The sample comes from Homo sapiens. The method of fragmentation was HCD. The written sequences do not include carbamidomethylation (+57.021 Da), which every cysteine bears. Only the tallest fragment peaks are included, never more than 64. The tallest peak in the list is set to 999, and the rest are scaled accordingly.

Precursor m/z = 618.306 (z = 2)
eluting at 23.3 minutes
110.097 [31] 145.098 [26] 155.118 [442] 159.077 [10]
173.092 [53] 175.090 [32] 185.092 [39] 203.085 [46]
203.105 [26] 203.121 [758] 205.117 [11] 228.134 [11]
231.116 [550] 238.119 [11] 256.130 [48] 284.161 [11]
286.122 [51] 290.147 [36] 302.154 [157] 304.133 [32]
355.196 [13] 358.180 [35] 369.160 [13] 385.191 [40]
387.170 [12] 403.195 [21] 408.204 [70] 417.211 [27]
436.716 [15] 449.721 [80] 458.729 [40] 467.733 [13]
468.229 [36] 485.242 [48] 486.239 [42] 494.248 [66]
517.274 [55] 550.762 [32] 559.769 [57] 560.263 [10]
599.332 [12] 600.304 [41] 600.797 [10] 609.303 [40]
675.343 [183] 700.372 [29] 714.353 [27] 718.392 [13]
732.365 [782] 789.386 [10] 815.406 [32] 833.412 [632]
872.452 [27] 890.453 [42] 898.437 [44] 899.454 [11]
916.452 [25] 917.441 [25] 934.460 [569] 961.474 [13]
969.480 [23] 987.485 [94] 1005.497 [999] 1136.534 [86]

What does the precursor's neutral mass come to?
1234.597 Da = 2 × (m/z − 1.00728).

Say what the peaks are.
290.147	y2 +RD
517.274	y4 +NL
675.343	y6 +GT
732.365	y7 +G
833.412	y8 +T
417.211	y8++
934.460	y9 +T
467.733	y9++
1005.497	y10 +A
1136.534	y11 +M
231.116	b2 +VM
302.154	b3 +A
714.353	y7-H2O
815.406	y8-H2O
408.204	y8-H2O++
916.452	y9-H2O
917.441	y9-NH3
458.729	y9-H2O++
987.485	y10-H2O
494.248	y10-H2O++
559.769	y11-H2O++
560.263	y11-NH3++
385.191	b4-H2O
486.239	b5-H2O
203.121	a2
609.303	p-H2O++
145.098	internal AT-CO
159.077	internal TG
173.092	internal AT
175.090	internal MA-CO
203.085	internal MA
228.134	internal NL
286.122	internal MAT-H2O
304.133	internal MAT

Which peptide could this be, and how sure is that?
VMATTGGTNLRD (99%)

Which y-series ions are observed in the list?
y2, y4, y6, y7, y8, y9, y10 and y11.

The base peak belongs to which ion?
The ion at m/z 1005.497 is y10, corresponding to the last 10 residues (ATTGGTNLRD), charge 1+.